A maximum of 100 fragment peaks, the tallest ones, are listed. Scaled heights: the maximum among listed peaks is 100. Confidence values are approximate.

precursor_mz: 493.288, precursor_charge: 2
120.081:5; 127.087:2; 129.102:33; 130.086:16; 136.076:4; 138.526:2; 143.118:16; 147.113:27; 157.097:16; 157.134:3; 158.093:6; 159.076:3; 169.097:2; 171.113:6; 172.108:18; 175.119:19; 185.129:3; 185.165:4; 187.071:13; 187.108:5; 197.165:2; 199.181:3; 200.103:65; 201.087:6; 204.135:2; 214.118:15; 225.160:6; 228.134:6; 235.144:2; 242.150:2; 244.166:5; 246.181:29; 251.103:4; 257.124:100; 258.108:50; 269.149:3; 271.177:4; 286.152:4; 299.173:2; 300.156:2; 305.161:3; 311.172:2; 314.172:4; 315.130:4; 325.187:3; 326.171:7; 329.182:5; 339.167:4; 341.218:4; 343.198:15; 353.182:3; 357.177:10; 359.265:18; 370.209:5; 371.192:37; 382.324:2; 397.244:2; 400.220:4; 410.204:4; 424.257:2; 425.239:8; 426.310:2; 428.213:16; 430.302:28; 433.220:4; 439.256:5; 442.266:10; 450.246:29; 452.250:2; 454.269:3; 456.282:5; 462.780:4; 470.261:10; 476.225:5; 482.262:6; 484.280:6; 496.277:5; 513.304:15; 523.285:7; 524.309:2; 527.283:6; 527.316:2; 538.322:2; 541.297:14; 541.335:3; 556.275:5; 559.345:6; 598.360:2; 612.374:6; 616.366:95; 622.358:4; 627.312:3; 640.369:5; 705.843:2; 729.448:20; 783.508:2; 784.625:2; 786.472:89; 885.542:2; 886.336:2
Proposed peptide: (carb)-GVGLGEALVK
Chance of being right: 99%
Formula: C43H76N12O14
Calculated mass: 984.5604 Da
Matched intensity: 68%
Protein: RNA-binding protein 12B (RBM12B, Q8IXT5)
Protein positions: 438-447
Measured neutral mass: 984.561 Da
Order taken from the database: none
Identified fragments: 147.113 [y(1)] | 246.181 [y(2)] | 359.265 [y(3)] | 430.302 [y(4)] | 559.345 [y(5)] | 616.366 [y(6)] | 729.448 [y(7)] | 786.472 [y(8)] | 885.542 [y(9)] | 200.103 [b(2)] | 257.124 [b(3)] | 370.209 [b(4)] | 556.275 [b(6)] | 627.312 [b(7)] | 129.102 [y(1)-H2O] | 130.086 [y(1)-NH3] | 541.335 [y(5)-H2O] | 598.360 [y(6)-H2O] | 172.108 [a(2)] | 484.280 [prec-H2O++] | 143.118 [int(GL-CO)] | 157.097 [int(VG)] | 157.134 [int(AL-CO)] | 159.076 [int(GE-CO)] | 171.113 [int(GL)] | 185.129 [int(AL)] | 187.071 [int(GE)] | 201.087 [int(EA)] | 228.134 [int(GLG)] | 258.108 [int(GEA)] | 300.156 [int(LGE)] | 314.172 [int(EAL)] | 357.177 [int(GLGE)] | 371.192 [int(LGEA)]

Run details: The sample analysed here came from Homo sapiens. The sample: clinical group: histologically normal; time: adult; material: CD4+ T cells; extract: basic reversed-phase peptide fractionation; method: basic reversed-phase fractionation, LTQ Orbitrap Elite; fraction: 06. The protease used was trypsin. The experiment used HCD for fragmentation.